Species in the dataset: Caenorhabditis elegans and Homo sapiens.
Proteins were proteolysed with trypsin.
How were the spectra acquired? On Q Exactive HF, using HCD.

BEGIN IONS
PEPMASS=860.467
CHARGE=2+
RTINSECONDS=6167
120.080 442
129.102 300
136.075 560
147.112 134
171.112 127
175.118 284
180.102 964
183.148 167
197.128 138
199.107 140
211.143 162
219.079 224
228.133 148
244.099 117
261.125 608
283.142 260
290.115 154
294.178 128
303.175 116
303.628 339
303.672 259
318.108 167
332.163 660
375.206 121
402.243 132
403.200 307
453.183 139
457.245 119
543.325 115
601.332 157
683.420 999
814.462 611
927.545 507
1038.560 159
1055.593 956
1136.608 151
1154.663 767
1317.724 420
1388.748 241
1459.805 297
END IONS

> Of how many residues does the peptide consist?
Length: 15 residues.

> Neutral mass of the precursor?
1718.919 Da, i.e. (m/z − 1.00728) × 2.

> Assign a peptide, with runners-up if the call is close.
  LM[Oxidation]AAYVQLMPALVQR - 99%

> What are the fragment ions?
ion	m/z
y1	175.118
y2	303.175
y3	402.243
y6	683.420
y7	814.462
y8	927.545
y9	1055.593
y10	1154.663
y11	1317.724
y12	1388.748
y13	1459.805
b2	261.125
b3	332.163
b4	403.200
y9-NH3	1038.560
b2-CH4SO	197.128
b6-CH4SO	601.332
a4	375.206
internal M[Oxidation]A	219.079
internal VQ	228.133
internal M[Oxidation]AA	290.115
immonium Y	136.075

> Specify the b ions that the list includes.
b2, b3 and b4.

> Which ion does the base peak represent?
At m/z 683.420 the ion is y6, which denotes the last 6 residues (PALVQR), charge 1+.

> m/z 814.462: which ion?
m/z 814.462 is assigned as y7, that is, the last 7 residues (MPALVQR), charge 1+.